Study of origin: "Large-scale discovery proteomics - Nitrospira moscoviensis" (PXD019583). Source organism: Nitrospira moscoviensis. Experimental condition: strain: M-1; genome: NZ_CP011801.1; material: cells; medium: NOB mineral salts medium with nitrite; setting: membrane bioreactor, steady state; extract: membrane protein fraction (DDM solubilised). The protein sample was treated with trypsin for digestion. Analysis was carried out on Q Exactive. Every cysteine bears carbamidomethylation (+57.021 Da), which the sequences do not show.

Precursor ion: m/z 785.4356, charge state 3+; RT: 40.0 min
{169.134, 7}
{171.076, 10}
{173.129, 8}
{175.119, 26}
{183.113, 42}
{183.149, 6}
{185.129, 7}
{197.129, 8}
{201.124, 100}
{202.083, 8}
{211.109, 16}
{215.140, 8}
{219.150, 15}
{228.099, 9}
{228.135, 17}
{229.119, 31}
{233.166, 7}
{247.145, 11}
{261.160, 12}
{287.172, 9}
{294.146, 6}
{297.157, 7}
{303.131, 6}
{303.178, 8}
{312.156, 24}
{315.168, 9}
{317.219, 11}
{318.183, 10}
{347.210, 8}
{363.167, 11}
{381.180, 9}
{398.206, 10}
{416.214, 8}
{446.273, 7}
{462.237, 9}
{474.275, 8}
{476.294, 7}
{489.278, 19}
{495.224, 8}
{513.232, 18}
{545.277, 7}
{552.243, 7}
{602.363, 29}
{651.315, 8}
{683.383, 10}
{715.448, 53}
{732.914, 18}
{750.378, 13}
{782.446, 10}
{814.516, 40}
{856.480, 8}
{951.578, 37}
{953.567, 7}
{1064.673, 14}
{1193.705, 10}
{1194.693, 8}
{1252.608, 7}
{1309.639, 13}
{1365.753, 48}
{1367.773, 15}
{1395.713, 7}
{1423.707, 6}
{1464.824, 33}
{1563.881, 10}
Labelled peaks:
ion	m/z
y1	175.119
a2	201.124
int SN	202.083
b2-H2O	211.109
int FV-CO	219.150
int NL	228.135
b2	229.119
int LF-CO	233.166
int FV	247.145
int LF	261.160
int LSN-H2O	297.157
int TSGG	303.131
b3-H2O	312.156
int LSN	315.168
int GLF	318.183
y8^2	476.294
y4	489.278
int DELH	495.224
b6-H2O	513.232
y5	602.363
y12^2	683.383
y6	715.448
y13^2	732.914
y14^2	782.446
y7	814.516
y8	951.578
y9	1064.673
y10	1193.705
y12	1365.753
y13	1464.824
y14	1563.881
Call: EVTSGGLFVVGDELHVILSNLR
Match probability: 0.90
Modifications: none
Molecular formula: C105H172N28O33
Theoretical neutral mass: 2353.2642 Da
Error: +8.8 ppm
Bonds covered: 12 of 21
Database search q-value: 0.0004
Protein: Uncharacterized protein (NITMOv2_4758, A0A0K2GKH1)
Position in protein: 117-138
Observed mass: 2353.285 Da